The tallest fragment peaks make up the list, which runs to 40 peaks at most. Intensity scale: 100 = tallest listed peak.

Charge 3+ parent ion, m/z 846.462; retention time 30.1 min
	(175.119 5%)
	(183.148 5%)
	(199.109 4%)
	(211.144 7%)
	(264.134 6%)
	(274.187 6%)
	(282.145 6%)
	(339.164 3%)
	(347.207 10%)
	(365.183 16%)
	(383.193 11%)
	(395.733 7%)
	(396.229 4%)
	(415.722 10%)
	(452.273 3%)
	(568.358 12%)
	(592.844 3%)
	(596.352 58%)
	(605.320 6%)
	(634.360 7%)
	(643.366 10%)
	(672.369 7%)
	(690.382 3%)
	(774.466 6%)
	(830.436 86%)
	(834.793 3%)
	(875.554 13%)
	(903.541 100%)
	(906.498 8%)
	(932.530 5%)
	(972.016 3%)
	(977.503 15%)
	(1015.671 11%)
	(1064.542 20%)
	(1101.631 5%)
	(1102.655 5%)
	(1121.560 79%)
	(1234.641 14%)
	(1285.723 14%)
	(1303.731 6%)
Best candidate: [Formyl]-ARLNLPPLPTTTIGSFPQTTEVR
Confidence: 0.75
Precursor neutral mass: 2536.364 Da
Fragment assignments:
m/z 175.119: y1
m/z 183.148: int(LP-CO)
m/z 199.109: int(PT)
m/z 211.144: int(LP)
m/z 274.187: y2
m/z 347.207: b6 2+
m/z 395.733: b7 2+
m/z 415.722: y7 2+
m/z 452.273: b8 2+
m/z 568.358: a5
m/z 592.844: b11-H2O 2+
m/z 596.352: b5
m/z 605.320: y5
m/z 643.366: b12-H2O 2+
m/z 830.436: y7
m/z 903.541: b8
m/z 977.503: y8
m/z 1064.542: y9
m/z 1101.631: b10
m/z 1121.560: y10
m/z 1234.641: y11
m/z 1285.723: b12-H2O
m/z 1303.731: b12

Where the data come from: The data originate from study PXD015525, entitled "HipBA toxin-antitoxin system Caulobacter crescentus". The specimen is from Caulobacter vibrioides NA1000. Cells lysed by pressure disruption, TCA/acetone protein precipitation, Lys-C/trypsin digestion, SCX fractionation, Fe-IMAC phosphopeptide enrichment; nano-LC C18 reversed phase, Q Exactive data-dependent MS/MS, positive mode. Sample conditions: strain: NA1000; material: cells; genotype: wild type; time: exponential phase; medium: PYE; extract: SCX fraction, IMAC phosphopeptide enrichment. The proteins were cleaved with trypsin. The instrument was Q Exactive, and the fragmentation method was HCD.